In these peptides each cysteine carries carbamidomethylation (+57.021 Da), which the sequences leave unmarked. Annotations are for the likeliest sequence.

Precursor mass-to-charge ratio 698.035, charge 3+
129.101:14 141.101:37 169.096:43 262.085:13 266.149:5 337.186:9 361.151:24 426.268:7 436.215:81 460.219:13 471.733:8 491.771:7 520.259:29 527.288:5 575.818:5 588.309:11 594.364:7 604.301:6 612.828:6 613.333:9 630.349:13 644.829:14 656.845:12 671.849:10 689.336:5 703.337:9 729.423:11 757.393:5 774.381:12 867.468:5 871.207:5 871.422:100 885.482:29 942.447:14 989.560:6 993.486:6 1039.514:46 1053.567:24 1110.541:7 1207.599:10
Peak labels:
| m/z | ion |
|---|---|
| 129.10 | y(1)-H2O |
| 141.10 | int PA-CO |
| 169.10 | int PA |
| 262.09 | b(2) |
| 266.15 | int PAP |
| 337.19 | int PAPA |
| 361.15 | b(3) |
| 426.27 | int VKPT |
| 436.22 | y(8)(2+) |
| 460.22 | b(4) |
| 471.73 | y(9)(2+) |
| 491.77 | b(9)(2+) |
| 520.26 | y(10)(2+) |
| 527.29 | b(10)(2+) |
| 575.82 | b(11)(2+) |
| 588.31 | b(5) |
| 604.30 | y(12)(2+) |
| 644.83 | y(13)-H2O(2+) |
| 703.34 | y(6) |
| 774.38 | y(7) |
| 867.47 | b(8)-H2O |
| 871.42 | y(8) |
| 885.48 | b(8) |
| 942.45 | y(9) |
| 1039.51 | y(10) |
| 1053.57 | b(10) |
| 1110.54 | y(11) |
| 1207.60 | y(12) |
Sequences that fit: {"M(+15.99)NVVKPTVPAPAPADAQQNK": "secure, 99%"}
Elemental formula: C90H150N26O29S | Explained intensity: 86% | Cleavages seen: 11 of 19 | Protein's organism: Caenorhabditis elegans | Measured neutral mass: 2091.083 Da

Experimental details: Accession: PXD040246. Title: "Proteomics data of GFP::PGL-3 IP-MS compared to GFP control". Sample species: Caenorhabditis elegans. Recorded for this sample: material: embryos; treatment: heat stress (26 °C); extract: GFP-Trap immunoprecipitation. The protease here was trypsin. Instrument used: Orbitrap Exploris 480. Fragmentation used: HCD.